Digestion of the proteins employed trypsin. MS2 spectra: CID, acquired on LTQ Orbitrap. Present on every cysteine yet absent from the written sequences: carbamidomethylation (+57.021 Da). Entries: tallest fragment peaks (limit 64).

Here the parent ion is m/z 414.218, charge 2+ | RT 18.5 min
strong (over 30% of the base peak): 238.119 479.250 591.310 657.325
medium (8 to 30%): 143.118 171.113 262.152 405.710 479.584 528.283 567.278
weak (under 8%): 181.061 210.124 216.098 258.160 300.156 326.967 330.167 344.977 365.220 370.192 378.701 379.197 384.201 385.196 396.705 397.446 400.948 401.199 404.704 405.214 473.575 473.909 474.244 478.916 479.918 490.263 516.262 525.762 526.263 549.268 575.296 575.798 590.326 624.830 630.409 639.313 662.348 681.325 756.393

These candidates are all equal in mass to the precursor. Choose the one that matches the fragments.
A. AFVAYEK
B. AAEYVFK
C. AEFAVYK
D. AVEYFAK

Choice D (AVEYFAK).

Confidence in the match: confident
Matched peaks:
a2+	143.118
b2+	171.113
b3+	300.156
y3+	365.220
y6++	378.701
precursor-H2O++	405.214
precursor-NH3++	405.710
y4+	528.283
y5-H2O+	639.313
y5+	657.325
b6+	681.325
y6+	756.393